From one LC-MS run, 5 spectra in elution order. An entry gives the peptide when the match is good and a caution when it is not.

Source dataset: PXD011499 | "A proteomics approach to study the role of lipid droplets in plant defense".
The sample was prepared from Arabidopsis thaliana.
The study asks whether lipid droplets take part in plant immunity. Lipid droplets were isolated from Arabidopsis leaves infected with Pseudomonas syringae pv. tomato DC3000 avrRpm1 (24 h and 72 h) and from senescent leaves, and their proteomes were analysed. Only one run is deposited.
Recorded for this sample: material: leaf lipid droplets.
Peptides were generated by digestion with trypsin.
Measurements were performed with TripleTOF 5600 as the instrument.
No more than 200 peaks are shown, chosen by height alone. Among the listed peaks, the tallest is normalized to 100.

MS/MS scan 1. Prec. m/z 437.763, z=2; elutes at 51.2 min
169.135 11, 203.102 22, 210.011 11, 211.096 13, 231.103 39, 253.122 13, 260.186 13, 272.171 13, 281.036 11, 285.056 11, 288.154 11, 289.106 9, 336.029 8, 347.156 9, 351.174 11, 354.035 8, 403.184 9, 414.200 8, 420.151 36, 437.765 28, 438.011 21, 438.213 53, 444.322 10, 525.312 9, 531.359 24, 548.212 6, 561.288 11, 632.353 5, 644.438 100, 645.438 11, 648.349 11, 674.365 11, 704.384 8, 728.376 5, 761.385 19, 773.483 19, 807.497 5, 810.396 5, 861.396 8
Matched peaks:
- a2, 203.102
- p++, 437.765
- y4, 444.322
- y5, 531.359
- y6, 644.438
- y6 isotope, 645.438
- y7, 773.483
Suggested sequence: TELSLAIK [fairly confident]
Formula: C39H71N9O13; Matched intensity: 33%; Cleavages seen: 4 of 7

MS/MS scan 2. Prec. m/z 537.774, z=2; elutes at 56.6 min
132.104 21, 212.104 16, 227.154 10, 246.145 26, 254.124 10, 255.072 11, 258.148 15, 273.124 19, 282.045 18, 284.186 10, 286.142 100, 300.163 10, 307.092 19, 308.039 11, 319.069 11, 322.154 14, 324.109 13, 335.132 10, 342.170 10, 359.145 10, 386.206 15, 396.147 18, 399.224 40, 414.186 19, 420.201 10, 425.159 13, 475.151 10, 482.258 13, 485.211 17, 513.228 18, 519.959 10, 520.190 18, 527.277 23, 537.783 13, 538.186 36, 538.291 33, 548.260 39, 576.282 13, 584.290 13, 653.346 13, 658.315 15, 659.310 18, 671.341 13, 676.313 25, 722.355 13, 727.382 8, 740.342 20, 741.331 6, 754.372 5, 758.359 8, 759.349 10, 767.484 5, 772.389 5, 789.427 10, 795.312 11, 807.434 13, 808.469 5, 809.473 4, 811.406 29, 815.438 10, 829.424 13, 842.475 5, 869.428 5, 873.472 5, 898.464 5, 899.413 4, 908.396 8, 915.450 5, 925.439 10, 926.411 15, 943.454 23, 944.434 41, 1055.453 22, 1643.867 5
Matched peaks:
- y1, 132.104
- y2, 246.145
- a3, 258.148
- b3, 286.142
- y4-H2O, 386.206
- b4, 399.224
- b5, 527.277
- y6, 548.260
- y7-H2O, 658.315
- y7-NH3, 659.310
- b7, 671.341
- y7, 676.313
- b8-NH3, 741.331
- b8, 758.359
- y8-NH3, 772.389
- b9-H2O, 811.406
- a10, 915.450
- b10-H2O, 925.439
- b10-NH3, 926.411
- b10, 943.454
Suggested sequence: DGLLQGSSANL [confident]
Formula: C44H75N13O18; Matched intensity: 39%; Cleavages seen: 7 of 10

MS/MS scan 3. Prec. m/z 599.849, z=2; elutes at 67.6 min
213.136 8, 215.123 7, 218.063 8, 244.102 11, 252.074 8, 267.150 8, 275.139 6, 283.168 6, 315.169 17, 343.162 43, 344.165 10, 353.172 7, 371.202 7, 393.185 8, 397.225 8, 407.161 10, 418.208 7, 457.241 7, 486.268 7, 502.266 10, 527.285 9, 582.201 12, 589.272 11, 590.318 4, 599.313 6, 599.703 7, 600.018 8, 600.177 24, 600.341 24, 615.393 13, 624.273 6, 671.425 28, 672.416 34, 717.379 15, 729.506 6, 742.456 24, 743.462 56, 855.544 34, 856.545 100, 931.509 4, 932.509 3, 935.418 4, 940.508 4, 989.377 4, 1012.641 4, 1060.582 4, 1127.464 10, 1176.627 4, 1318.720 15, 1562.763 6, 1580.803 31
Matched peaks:
- a3, 315.169
- b3, 343.162
- b3 isotope, 344.165
- b5, 527.285
- y6, 672.416
- y7, 743.462
- y8, 856.545
Suggested sequence: EVNLAAVQRAK [doubtful]; else DAGVIAGLNVLR via the M+1 peak [doubtful]
More than one sequence is compatible with the scan.

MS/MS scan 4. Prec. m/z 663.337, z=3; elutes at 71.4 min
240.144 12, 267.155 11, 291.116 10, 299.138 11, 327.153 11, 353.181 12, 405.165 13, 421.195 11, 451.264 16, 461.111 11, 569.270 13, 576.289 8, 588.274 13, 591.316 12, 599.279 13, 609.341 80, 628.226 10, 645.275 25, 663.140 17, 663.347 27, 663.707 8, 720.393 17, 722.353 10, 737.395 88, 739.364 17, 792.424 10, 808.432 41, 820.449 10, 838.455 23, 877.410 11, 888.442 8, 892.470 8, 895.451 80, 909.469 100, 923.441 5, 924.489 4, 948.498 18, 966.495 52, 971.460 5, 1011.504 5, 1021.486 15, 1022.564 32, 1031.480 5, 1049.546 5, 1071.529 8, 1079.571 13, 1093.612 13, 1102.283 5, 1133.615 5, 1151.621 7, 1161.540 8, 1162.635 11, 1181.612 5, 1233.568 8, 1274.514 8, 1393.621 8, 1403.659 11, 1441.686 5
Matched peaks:
- y3, 451.264
- y5-H2O, 591.316
- y5, 609.341
- y6, 737.395
- b7, 739.364
- y7, 808.432
- y8, 895.451
- b9, 909.469
- y9-H2O, 948.498
- y9, 966.495
- b10, 1022.564
- y10, 1079.571
- y11-NH3, 1133.615
- b12-H2O, 1162.635
Suggested sequence: (pyro)-QKEAEGLVALASAQGTYLR [fairly confident]
Formula: C87H142N24O29; Matched intensity: 55%; Cleavages seen: 8 of 18

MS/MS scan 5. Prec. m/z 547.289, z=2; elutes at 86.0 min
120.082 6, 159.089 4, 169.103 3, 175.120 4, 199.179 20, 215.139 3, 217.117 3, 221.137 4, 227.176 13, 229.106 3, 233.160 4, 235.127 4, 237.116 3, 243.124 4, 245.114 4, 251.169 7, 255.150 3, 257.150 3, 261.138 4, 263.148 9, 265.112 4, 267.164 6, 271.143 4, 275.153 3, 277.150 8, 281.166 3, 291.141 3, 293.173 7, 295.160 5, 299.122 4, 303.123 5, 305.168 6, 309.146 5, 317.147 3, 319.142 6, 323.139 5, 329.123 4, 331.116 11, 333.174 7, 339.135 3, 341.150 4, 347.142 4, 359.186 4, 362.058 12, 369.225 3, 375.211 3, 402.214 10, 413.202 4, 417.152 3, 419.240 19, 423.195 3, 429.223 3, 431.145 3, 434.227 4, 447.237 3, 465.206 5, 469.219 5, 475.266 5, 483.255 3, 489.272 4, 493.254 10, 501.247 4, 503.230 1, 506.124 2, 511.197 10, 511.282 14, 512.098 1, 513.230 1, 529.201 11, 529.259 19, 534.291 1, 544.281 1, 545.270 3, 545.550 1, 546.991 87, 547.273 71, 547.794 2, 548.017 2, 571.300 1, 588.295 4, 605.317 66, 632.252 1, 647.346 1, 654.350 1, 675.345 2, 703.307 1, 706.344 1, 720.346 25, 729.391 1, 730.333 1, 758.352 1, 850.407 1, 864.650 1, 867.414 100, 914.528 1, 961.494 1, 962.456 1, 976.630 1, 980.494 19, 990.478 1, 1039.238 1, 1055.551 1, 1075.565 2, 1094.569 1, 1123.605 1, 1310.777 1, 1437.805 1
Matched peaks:
- imm. F, 120.082
- imm. W, 159.089
- y1, 175.120
- a2, 199.179
- b2, 227.176
- y3-NH3, 402.214
- y3, 419.240
- b4, 489.272
- y4-NH3, 588.295
- y4, 605.317
- b5, 675.345
- y5-NH3, 703.307
- y5, 720.346
- y6, 867.414
- y7, 980.494
Suggested sequence: LLFDWPFR [confident]
Formula: C56H76N12O11; Matched intensity: 37%; Cleavages seen: 6 of 7